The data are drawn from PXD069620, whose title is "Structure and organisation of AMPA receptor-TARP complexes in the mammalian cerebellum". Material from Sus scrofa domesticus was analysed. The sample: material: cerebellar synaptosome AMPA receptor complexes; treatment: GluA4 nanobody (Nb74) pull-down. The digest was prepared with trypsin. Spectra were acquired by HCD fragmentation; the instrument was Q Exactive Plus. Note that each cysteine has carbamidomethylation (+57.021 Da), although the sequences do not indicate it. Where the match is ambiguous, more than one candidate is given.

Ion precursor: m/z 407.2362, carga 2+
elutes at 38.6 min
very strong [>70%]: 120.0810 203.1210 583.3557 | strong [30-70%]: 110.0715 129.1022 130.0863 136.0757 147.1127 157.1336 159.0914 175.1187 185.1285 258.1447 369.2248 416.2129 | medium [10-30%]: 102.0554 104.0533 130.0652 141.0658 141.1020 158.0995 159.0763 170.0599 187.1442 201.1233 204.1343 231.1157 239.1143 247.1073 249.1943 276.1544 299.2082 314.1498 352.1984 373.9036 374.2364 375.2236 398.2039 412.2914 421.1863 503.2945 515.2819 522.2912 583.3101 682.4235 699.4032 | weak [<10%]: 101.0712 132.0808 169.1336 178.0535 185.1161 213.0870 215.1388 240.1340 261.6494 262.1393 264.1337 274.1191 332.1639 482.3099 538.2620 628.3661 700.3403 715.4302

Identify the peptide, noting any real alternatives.
MVTIPPR, 98%

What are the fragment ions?
  175.1187 y1+
  369.2248 y3+
  482.3099 y4+
  583.3557 y5+
  682.4235 y6+
  231.1157 b2+
  332.1639 b3+
  352.1984 y3-NH3+
  314.1498 b3-H2O+
  203.1210 a2+
  104.0533 M immonium

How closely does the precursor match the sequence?
The calculated m/z comes out at 407.2362, for an error of 0.0 ppm.